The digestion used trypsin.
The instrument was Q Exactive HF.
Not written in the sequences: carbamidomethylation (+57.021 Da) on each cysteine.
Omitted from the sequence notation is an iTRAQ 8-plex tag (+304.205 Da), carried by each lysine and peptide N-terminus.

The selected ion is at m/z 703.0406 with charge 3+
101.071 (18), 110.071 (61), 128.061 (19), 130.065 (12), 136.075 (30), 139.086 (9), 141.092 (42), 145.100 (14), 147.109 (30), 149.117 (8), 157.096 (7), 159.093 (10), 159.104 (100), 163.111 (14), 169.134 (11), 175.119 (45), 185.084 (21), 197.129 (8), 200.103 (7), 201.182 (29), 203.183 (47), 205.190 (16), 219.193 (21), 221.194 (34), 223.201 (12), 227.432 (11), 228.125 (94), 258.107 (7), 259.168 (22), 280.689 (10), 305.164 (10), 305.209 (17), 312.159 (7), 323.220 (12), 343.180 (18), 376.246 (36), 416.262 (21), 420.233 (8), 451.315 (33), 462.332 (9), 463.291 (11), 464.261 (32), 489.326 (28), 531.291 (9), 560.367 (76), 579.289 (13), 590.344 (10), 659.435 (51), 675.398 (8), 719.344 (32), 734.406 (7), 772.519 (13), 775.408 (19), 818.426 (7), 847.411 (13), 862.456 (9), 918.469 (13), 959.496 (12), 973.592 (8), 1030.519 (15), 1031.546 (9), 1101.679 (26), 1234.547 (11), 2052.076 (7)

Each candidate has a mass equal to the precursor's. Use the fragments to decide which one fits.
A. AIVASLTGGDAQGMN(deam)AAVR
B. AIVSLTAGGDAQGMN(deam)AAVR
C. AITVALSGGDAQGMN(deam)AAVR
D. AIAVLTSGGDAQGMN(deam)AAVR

AIAVLTSGGDAQGMN(deam)AAVR (D). A count of matched b and y ions gives 8 for A, 7 for B, 8 for C and 11 for D.

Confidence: 98%
Peak annotations: 101.071 -> immonium Q, 175.119 -> y(1), 258.107 -> int(N(deam)AA), 305.209 -> intact tag, 376.246 -> b(1), 416.262 -> y(4), 489.326 -> b(2), 531.291 -> y(5), 560.367 -> b(3), 659.435 -> b(4), 719.344 -> y(7), 772.519 -> b(5), 847.411 -> y(8), 1234.547 -> y(13)